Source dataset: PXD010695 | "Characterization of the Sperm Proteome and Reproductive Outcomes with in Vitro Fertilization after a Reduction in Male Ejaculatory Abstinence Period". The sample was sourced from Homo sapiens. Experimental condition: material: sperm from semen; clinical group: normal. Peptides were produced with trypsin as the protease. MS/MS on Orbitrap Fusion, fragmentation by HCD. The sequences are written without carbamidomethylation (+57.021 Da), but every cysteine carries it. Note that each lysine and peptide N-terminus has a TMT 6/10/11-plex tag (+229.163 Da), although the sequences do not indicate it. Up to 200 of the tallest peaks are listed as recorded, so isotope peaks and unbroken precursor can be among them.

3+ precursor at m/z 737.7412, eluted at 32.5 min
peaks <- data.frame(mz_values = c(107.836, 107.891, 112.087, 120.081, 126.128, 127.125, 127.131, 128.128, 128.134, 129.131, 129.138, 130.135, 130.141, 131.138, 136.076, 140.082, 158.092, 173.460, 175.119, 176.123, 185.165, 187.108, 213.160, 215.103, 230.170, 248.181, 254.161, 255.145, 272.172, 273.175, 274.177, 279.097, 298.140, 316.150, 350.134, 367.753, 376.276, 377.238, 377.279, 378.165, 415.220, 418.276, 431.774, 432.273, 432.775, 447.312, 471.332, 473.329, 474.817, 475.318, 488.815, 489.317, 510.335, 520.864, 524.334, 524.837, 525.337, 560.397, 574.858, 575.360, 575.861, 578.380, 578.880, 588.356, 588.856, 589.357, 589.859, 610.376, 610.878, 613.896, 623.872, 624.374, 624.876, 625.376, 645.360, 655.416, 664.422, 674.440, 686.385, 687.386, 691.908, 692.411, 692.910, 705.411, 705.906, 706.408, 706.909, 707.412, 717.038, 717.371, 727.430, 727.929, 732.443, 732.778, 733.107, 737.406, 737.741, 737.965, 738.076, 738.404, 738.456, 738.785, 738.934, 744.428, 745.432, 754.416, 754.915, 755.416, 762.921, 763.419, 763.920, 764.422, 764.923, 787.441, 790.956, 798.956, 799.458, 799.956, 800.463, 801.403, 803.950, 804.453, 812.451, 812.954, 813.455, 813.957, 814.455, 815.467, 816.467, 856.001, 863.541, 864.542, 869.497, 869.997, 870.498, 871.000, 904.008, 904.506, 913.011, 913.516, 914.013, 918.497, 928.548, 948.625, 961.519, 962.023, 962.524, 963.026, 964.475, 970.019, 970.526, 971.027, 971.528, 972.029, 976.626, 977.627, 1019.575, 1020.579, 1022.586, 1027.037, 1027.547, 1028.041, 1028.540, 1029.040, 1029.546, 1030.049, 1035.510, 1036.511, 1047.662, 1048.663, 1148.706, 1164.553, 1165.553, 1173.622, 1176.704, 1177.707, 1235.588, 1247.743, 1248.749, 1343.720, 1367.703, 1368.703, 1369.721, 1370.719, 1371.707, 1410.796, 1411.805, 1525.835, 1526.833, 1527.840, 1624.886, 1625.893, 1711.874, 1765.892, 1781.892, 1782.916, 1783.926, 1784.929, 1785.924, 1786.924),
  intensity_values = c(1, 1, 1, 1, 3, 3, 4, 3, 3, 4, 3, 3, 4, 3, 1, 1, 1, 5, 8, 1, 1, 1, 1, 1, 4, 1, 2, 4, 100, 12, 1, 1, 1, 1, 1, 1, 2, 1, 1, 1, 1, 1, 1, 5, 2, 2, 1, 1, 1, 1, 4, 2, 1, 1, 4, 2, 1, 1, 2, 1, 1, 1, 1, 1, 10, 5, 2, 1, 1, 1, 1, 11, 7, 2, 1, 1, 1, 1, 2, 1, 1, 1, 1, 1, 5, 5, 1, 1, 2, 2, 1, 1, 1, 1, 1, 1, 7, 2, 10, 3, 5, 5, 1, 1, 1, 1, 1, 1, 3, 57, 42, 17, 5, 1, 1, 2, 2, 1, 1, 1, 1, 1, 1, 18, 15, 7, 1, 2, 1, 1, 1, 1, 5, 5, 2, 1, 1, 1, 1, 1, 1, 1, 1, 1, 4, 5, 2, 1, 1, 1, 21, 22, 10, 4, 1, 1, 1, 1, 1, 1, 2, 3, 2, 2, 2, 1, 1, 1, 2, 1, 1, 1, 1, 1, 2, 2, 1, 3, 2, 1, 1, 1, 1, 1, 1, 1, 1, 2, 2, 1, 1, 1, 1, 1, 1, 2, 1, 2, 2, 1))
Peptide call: FKEIAEAYDVLSDPR
Confidence: confident
Modifications: only the fixed ones | Cleavages seen: 14 of 14 | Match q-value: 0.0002 | Organism: Homo sapiens | Measured neutral mass: 2210.202 Da | Order not fixed by the main ion series: none
Ion assignments: 175.119 is y1, 272.172 is y2, 686.385 is y6, 964.475 is y8, 1035.510 is y9, 1164.553 is y10, 1235.588 is y11, 377.238 is b1, 367.753 is b2^2, 863.541 is b3, 432.273 is b3^2, 976.626 is b4, 488.815 is b4^2, 1047.662 is b5, 524.334 is b5^2, 1176.704 is b6, 588.856 is b6^2, 1247.743 is b7, 624.374 is b7^2, 1410.796 is b8, 705.906 is b8^2, 1525.835 is b9, 763.419 is b9^2, 1624.886 is b10, 812.954 is b10^2, 869.497 is b11^2, 913.011 is b12^2, 970.526 is b13^2, 158.092 is y1-NH3, 254.161 is y2-H2O, 255.145 is y2-NH3, 754.416 is b9-H2O^2, 803.950 is b10-H2O^2, 904.008 is b12-H2O^2, 961.519 is b13-H2O^2, 948.625 is a4, 1148.706 is a6, 737.741 is p^3, 185.165 is int VL-CO, 187.108 is int DV-CO, 213.160 is int VL, 215.103 is int DV, 279.097 is int YD, 298.140 is int LSD-H2O, 316.150 is int LSD, 350.134 is int AYD, 378.165 is int YDV, 415.220 is int DVLS, 112.087 is imm R-NH3, 120.081 is imm F, 136.076 is imm Y, 230.170 is intact tag, 126.128 is reporter, 127.125 is reporter, 127.131 is reporter, 128.128 is reporter, 128.134 is reporter, 129.131 is reporter, 129.138 is reporter, 130.135 is reporter, 130.141 is reporter, 131.138 is reporter, 176.123 is y1+i, 273.175 is y2+i, 274.177 is y2+2i, 432.775 is b3^2+i, 489.317 is b4^2+i, 524.837 is b5^2+i, 525.337 is b5^2+2i, 589.357 is b6^2+i, 589.859 is b6^2+2i, 624.876 is b7^2+i, 625.376 is b7^2+2i, 687.386 is y6+i, 706.408 is b8^2+i, 706.909 is b8^2+2i, 707.412 is b8^2+3i, 738.076 is p^3+i, 738.404 is p^3+2i, 754.915 is b9-H2O^2+i, 755.416 is b9-H2O^2+2i, 763.920 is b9^2+i, 764.422 is b9^2+2i, 764.923 is b9^2+3i, 804.453 is b10-H2O^2+i, 813.455 is b10^2+i, 813.957 is b10^2+2i, 814.455 is b10^2+3i, 864.542 is b3+i, 869.997 is b11^2+i, 870.498 is b11^2+2i, 871.000 is b11^2+3i, 904.506 is b12-H2O^2+i, 913.516 is b12^2+i, 914.013 is b12^2+2i, 962.023 is b13-H2O^2+i, 962.524 is b13-H2O^2+2i, 963.026 is b13-H2O^2+3i, 971.027 is b13^2+i, 971.528 is b13^2+2i, 972.029 is b13^2+3i, 977.627 is b4+i, 1036.511 is y9+i, 1048.663 is b5+i, 1165.553 is y10+i, 1177.707 is b6+i, 1248.749 is b7+i, 1411.805 is b8+i, 1526.833 is b9+i, 1527.840 is b9+2i, 1625.893 is b10+i